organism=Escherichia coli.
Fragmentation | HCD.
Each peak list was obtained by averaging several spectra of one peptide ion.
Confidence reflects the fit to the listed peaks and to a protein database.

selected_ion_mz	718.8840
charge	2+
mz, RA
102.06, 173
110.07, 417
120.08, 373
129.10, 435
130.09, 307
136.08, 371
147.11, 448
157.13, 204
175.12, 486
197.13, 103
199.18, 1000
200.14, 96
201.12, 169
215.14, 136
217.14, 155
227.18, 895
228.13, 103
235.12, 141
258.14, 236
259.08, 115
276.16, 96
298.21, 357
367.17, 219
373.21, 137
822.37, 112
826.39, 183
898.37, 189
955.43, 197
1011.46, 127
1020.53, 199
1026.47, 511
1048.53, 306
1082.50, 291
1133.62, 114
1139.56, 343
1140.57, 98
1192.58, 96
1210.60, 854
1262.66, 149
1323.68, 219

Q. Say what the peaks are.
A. 102.06 = imm. E | 129.10 = y1-H2O | 130.09 = y1-NH3 | 147.11 = y1 | 199.18 = a2 | 227.18 = b2 | 258.14 = y2-H2O | 276.16 = y2 | 298.21 = b3 | 826.39 = y7 | 955.43 = y8 | 1020.53 = a10 | 1026.47 = y9 | 1048.53 = b10 | 1139.56 = y10 | 1140.57 = y10 13C | 1192.58 = y11-H2O | 1210.60 = y11 | 1323.68 = y12

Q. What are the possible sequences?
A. ILALAETNAELEK, carrying a sodium ion in place of a proton (+21.982 Da) at an undetermined site [0.99]

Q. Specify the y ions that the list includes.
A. y1, y2, y7, y8, y9, y10, y11 and y12.

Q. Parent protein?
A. Phosphoadenosine 5'-phosphosulfate reductase (cysH, P17854), residues 18 to 30.

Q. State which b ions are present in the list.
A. b2, b3 and b10.